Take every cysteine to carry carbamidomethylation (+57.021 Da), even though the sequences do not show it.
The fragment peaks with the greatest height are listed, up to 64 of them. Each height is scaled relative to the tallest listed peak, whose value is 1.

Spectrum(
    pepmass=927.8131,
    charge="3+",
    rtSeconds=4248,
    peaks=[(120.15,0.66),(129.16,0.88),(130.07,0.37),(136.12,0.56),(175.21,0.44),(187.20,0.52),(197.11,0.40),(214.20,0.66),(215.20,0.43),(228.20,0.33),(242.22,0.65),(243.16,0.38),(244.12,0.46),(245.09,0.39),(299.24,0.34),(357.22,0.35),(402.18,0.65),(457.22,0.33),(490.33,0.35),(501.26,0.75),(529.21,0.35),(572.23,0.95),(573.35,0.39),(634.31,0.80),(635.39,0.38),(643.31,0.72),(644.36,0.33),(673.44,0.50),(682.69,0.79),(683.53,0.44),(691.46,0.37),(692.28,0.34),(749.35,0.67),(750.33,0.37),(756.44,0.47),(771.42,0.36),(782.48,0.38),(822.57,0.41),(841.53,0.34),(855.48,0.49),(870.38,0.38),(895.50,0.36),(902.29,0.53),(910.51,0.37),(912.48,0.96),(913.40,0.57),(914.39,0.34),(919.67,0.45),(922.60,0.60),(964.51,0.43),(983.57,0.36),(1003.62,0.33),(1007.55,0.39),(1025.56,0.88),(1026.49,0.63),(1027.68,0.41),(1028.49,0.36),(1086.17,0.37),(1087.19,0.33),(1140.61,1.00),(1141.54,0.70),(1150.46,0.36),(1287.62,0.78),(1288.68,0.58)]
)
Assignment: QLIEKDNALLKDIFDLYDTTGAER
Reliability: very high
Precursor mass error: -2.1 ppm
Bonds covered: 9 of 23
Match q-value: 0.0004
Species: Exaiptasia diaphana
Stretches of unproven order: Q1-L2, I3-N7, A8-L10, K11-D12, D15-Y17, T19-E23
Interpreted peaks: 175.21 (y1) | 634.31 (y6) | 749.35 (y7) | 1140.61 (y10) | 1287.62 (y11) | 822.57 (y14^2) | 242.22 (b2) | 841.53 (b7) | 691.46 (b12^2) | 214.20 (a2) | 912.48 (y8 or b8) | 1025.56 (y9 or b9) | 120.15 (immonium F) | 136.12 (immonium Y) | 635.39 (y6 isotope) | 750.33 (y7 isotope) | 1141.54 (y10 isotope) | 1288.68 (y11 isotope)

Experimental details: The specimen is from Exaiptasia diaphana. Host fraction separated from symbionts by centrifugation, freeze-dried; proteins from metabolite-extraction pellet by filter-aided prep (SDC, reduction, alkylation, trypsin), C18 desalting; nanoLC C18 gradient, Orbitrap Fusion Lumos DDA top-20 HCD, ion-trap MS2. Sample conditions: material: host tissue fraction (symbionts removed). The protease here was trypsin. The fragmentation method was HCD, and the measurements were made on Orbitrap Fusion Lumos. Fragment tolerance: 0.5 m/z.